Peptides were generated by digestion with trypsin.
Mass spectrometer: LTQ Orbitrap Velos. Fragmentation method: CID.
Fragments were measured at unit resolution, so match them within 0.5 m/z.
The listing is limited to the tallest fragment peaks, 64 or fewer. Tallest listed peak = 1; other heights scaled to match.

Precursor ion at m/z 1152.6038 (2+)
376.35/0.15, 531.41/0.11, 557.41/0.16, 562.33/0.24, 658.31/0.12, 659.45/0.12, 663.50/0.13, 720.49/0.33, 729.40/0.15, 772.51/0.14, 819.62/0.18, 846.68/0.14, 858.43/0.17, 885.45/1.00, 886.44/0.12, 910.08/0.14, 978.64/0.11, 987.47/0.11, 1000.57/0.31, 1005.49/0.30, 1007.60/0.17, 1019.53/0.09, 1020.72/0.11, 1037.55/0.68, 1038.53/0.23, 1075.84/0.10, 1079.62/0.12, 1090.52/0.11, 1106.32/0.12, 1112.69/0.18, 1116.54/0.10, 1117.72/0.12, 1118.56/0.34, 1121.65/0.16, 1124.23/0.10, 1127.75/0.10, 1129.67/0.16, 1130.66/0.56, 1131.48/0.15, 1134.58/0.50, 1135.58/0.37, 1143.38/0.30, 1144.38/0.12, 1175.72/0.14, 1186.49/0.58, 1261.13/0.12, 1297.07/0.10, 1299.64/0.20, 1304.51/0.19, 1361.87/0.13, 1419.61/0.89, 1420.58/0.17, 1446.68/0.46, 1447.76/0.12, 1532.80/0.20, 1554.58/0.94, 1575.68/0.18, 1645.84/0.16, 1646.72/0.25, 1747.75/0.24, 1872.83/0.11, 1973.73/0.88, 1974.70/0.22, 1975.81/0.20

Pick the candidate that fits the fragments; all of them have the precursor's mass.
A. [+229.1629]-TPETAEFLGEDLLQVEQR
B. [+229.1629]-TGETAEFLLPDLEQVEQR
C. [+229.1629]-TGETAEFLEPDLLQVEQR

A, peptide [+229.1629]-TPETAEFLGEDLLQVEQR. Looking at matched b and y ions, we get 26 for A, 7 for B and 12 for C.

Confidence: 0.99
Assigned peaks: 531.41 y4, 659.45 y5, 772.51 y6, 885.45 y7, 1000.57 y8, 1129.67 y9, 1186.49 y10, 1299.64 y11, 1446.68 y12, 1575.68 y13, 1646.72 y14, 1747.75 y15, 1973.73 y17, 557.41 b3, 658.31 b4, 729.40 b5, 858.43 b6, 1005.49 b7, 1118.56 b8, 1175.72 b9, 1304.51 b10, 1419.61 b11, 1532.80 b12, 1645.84 b13, 1872.83 b15, 978.64 y17-18^2, 1090.52 a8, 987.47 b7-18 or y17^2, 1143.38 prec-18^2, 886.44 y7 13C, 1420.58 b11 13C, 1447.76 y12 13C, 1974.70 y17 13C